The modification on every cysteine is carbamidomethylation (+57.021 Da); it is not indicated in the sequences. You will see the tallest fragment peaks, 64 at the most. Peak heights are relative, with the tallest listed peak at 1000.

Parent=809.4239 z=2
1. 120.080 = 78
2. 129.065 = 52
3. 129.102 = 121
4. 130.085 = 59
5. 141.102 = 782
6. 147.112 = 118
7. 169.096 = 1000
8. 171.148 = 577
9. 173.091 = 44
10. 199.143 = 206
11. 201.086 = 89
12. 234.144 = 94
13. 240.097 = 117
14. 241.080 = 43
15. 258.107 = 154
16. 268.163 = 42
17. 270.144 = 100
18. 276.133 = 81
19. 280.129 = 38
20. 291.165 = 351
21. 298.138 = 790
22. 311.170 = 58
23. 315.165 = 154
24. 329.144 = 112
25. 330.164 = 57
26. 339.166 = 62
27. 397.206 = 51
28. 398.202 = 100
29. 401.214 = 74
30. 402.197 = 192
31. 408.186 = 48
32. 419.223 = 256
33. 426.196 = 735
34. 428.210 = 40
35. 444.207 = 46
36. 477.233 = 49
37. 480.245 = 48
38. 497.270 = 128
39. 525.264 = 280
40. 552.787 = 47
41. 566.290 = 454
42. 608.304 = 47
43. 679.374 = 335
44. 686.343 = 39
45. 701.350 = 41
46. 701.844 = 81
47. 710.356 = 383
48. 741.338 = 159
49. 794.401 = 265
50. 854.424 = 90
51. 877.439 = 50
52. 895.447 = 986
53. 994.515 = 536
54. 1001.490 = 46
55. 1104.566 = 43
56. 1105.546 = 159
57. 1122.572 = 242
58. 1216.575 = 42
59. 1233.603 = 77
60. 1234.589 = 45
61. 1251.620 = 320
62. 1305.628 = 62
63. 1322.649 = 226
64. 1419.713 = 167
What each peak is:
147.11  y1
234.14  y2
291.17  y3
419.22  y4
566.29  y5
679.37  y6
794.40  y7
895.45  y8
994.52  y9
1122.57  y10
1251.62  y11
1322.65  y12
1419.71  y13
710.36  y13²⁺
199.14  b2
129.10  y1-H2O
130.09  y1-NH3
401.21  y4-H2O
402.20  y4-NH3
877.44  y8-H2O
1104.57  y10-H2O
1105.55  y10-NH3
552.79  y10-H2O²⁺
1233.60  y11-H2O
1234.59  y11-NH3
1305.63  y12-NH3
701.35  y13-H2O²⁺
701.84  y13-NH3²⁺
171.15  a2
141.10  PA-CO internal
169.10  PA internal
173.09  AE-CO internal
201.09  AE internal
240.10  EQ-H2O internal
258.11  EQ internal
268.16  VPA internal
276.13  FQ internal
280.13  PAE-H2O internal
298.14  PAE internal
329.14  AEQ internal
330.16  TDI internal
397.21  VPAE internal
426.20  PAEQ internal
428.21  AEQV internal
444.21  QVTD internal
477.23  TDIF internal
525.26  PAEQV internal
120.08  F immonium
Sequence: VVPAEQVTDIFQGSK (confident, 99%)
Mods: none
Elemental formula: C72H116N18O24
Calculated monoisotopic mass: 1616.8410 Da
Error: -4.8 ppm
Backbone bonds with an ion: 13 of 14
Taxon: Nitrospira moscoviensis

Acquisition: Source species: Nitrospira moscoviensis. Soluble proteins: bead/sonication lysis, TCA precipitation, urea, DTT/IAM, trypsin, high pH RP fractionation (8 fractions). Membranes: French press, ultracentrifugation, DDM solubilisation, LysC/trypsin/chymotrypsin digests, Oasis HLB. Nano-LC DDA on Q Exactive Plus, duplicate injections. The sample: run type: fraction series; strain: M-1; genome: NZ_CP011801.1; material: cells; medium: NOB mineral salts medium with nitrite; setting: membrane bioreactor, steady state; extract: soluble protein fraction, high pH reversed-phase fractionated; fraction: high pH fraction 5. Digestion enzyme: trypsin.